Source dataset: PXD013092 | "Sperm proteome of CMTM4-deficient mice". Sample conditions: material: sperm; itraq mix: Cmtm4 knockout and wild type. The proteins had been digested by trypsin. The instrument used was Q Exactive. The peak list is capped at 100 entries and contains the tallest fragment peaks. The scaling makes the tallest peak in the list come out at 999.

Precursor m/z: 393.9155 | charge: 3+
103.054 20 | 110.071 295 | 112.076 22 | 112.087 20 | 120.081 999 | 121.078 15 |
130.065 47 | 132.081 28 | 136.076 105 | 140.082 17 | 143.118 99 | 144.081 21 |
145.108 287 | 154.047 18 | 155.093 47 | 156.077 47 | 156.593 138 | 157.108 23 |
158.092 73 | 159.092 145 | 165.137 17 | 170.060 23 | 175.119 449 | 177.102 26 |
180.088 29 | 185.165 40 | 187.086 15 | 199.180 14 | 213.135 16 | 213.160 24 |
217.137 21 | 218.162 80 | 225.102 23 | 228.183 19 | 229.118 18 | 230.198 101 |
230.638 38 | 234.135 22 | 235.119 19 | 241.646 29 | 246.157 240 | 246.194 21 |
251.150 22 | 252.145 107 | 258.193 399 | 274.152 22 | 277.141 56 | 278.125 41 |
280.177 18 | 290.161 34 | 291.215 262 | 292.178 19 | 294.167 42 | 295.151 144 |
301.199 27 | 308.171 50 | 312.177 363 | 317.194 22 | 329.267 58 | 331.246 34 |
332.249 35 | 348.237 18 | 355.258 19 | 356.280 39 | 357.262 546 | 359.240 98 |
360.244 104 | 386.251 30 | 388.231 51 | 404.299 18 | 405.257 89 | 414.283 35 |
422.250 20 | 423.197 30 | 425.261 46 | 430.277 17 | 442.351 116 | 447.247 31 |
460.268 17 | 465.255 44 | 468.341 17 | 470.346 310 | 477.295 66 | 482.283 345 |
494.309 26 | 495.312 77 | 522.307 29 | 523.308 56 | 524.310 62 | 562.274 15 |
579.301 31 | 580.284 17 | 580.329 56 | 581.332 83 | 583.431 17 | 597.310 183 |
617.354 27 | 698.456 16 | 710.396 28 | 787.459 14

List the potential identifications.
* [iTRAQ4plex]-LVLLDGIHR	99%

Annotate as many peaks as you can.
b_2	357.262
y_1	175.119
b_1	258.193
y_2	312.177
y_4	482.283
b_3	470.346
imm H	110.071
intact tag	145.108
y_5	597.310
y_2-17	295.151
y_2^2+	156.593
a_3	442.351
a_1	230.198
y_1-17	158.092
a_2	329.267
internal GIH	308.171
y_3	425.261
y_4-17	465.255
y_2-18	294.167
internal VL-28	185.165
y_5-18	579.301
internal DGIH	423.197
y_4^2+	241.646
y_6	710.396
b_8-18^2+	494.309
internal VL	213.160
y_1-18	157.108
internal IH	251.150
imm R-17	112.087
internal LD	229.118
y_5-17	580.284
b_4	583.431
y_3^2+	213.135
b_5	698.456